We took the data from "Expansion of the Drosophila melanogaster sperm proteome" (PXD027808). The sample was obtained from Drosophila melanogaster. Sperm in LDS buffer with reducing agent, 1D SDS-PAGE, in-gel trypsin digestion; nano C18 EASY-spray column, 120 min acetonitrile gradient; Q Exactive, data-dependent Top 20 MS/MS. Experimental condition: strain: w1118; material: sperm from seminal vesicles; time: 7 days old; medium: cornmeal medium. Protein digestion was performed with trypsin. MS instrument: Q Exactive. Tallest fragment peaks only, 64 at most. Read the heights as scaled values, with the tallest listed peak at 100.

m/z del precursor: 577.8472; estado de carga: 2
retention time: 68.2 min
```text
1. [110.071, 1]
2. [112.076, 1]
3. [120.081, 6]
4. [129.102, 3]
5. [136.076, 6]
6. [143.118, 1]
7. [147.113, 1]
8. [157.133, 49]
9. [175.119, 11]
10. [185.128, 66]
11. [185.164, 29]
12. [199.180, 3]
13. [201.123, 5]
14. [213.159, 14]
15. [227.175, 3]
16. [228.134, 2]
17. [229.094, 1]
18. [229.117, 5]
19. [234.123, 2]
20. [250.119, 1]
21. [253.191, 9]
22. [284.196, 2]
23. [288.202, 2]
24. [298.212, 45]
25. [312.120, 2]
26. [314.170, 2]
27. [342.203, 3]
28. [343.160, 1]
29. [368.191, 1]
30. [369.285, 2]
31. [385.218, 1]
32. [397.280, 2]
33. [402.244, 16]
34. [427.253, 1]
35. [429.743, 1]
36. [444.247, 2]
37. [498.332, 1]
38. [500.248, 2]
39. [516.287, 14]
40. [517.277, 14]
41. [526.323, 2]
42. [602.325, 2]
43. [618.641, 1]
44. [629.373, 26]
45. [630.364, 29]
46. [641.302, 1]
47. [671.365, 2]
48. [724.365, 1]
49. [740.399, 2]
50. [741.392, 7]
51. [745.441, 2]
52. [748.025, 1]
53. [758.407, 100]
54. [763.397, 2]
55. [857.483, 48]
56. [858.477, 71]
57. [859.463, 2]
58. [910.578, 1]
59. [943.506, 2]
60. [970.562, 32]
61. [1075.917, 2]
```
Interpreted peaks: 157.13 -> a2 | 175.12 -> y1 | 185.13 -> b2 | 185.16 -> int LV-CO | 199.18 -> int LL-CO | 201.12 -> int VE-CO | 213.16 -> int LV | 227.18 -> int LL | 228.13 -> int IN | 229.09 -> int NN | 229.12 -> int VE | 288.20 -> y2 | 298.21 -> b3 | 342.20 -> int LVE | 369.29 -> a4 | 385.22 -> y3-NH3 | 397.28 -> b4 | 402.24 -> y3 | 516.29 -> y4 | 526.32 -> b5 | 629.37 -> y5 | 740.40 -> y6-H2O | 741.39 -> y6-NH3 | 758.41 -> y6 | 857.48 -> y7 | 970.56 -> y8
Proposed peptides:
1) ALLVEINNLR (very high)
Elemental formula: C51H91N15O15
Order not fixed by the main ion series: A1-L2